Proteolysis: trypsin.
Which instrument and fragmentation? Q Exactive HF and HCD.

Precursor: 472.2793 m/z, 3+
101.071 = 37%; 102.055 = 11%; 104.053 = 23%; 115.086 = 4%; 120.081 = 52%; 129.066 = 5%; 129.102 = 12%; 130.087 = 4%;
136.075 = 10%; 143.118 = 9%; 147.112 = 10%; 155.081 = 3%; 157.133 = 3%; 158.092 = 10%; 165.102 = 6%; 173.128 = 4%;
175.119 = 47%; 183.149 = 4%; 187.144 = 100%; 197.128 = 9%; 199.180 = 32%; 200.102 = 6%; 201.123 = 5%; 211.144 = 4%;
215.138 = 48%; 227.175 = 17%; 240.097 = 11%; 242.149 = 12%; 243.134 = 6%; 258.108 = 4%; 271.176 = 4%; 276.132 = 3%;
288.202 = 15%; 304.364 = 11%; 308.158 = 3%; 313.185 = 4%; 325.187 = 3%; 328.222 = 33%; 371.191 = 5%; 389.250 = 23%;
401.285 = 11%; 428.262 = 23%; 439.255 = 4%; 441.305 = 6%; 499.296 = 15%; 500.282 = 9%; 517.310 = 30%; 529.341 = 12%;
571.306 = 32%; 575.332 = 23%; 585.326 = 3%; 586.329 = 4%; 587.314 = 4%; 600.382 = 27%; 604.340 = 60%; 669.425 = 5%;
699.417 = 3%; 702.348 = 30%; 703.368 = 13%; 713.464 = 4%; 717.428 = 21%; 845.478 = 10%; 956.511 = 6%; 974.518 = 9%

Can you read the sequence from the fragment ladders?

Given a precursor m/z of 472.2793 and a charge of 3+, the neutral mass equals 1413.816 Da.

y-ion ladder, read starting at the C-terminus, from H2O plus a proton (19.018):
y1 175.119: +156.101 = R
y2 288.202: +113.083 = L/I
y3 389.250: +101.048 = T
y4 517.310: +128.060 = Q
y5 604.340: +87.030 = S
y6 717.428: +113.088 = L/I
y7 845.478: +128.050 = Q
y8 974.518: +129.040 = E
Remainder from the last y ion to MH+: 440.31 = a gap of unknown composition

b ladder (N-terminus first), start = proton (1.007):
b2 215.138: +214.131 = a gap that may be L/I + T (this step gives no order)
b3 328.222: +113.084 = L/I
b4 441.305: +113.083 = L/I

Putting the steps together: [gap 214.131]LLEQLSQTLR. This is not a full sequence. Any L could be I.

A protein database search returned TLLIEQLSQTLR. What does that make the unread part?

The gap of 214.131 is TL, calculated 214.132.
The whole peptide comes to 1413.819 Da, against 1413.816 measured.

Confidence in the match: near certain, 99%
Peak labels:
101.071,imm(Q)
102.055,imm(E)
158.092,y1-NH3
173.128,internal-LS-CO
175.119,y1
187.144,a2
197.128,b2-H2O
199.180,internal-LL-CO
201.123,internal-LS
215.138,b2
227.175,internal-LL
240.097,internal-EQ-H2O
242.149,internal-QL
243.134,internal-IE
258.108,internal-EQ
271.176,y2-NH3
288.202,y2
328.222,b3
371.191,internal-IEQ
389.250,y3
441.305,b4
499.296,y4-H2O
500.282,y4-NH3
517.310,y4
586.329,y5-H2O
587.314,y5-NH3
604.340,y5
699.417,y6-H2O
717.428,y6
845.478,y7
956.511,y8-H2O
974.518,y8